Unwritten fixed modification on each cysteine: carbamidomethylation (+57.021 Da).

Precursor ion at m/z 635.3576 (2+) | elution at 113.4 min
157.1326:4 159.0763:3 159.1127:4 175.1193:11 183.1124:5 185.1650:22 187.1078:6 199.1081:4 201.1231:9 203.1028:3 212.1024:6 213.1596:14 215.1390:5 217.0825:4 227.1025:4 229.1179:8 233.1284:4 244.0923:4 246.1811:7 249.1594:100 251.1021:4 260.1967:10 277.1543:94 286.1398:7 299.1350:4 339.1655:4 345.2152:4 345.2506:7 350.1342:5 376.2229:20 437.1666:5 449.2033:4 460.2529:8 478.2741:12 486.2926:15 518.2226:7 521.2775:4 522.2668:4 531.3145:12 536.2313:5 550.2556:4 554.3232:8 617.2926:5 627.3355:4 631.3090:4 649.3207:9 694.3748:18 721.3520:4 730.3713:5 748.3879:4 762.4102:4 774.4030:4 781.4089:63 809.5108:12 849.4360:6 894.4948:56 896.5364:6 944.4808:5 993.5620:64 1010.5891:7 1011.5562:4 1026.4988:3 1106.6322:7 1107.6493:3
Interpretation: YLVLSYGEVVK
Confidence: 99%
Other contenders: none
PTMs: none
Molecular formula: C61H96N12O17
Explained intensity: 68%
Bond coverage: 7 of 10
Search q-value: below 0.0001
From protein: ATPase dynein-related AAA domain-containing protein (aq_2011, O67811)
Taxon: Aquifex aeolicus
Measured neutral mass: 1268.701 Da
Residues whose order the peaks leave open: Y1-L2, G7-E8, V10-K11
Peaks accounted for:
m/z 183.1124: int LS-H2O
m/z 185.1650: int LV-CO
m/z 201.1231: int LS
m/z 213.1596: int LV
m/z 229.1179: int EV
m/z 246.1811: y2
m/z 249.1594: a2
m/z 251.1021: int SY
m/z 277.1543: b2
m/z 286.1398: int GEV
m/z 345.2506: y3
m/z 350.1342: int YGE
m/z 376.2229: b3
m/z 437.1666: int SYGE
m/z 449.2033: int YGEV
m/z 531.3145: y5
m/z 694.3748: y6
m/z 781.4089: y7
m/z 894.4948: y8
m/z 993.5620: y9

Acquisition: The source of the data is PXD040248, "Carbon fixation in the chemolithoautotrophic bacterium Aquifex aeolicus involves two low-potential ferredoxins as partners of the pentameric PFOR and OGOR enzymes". The analysed material came from Aquifex aeolicus. Enzyme: trypsin. Mass spectrometer Q Exactive, fragmentation HCD.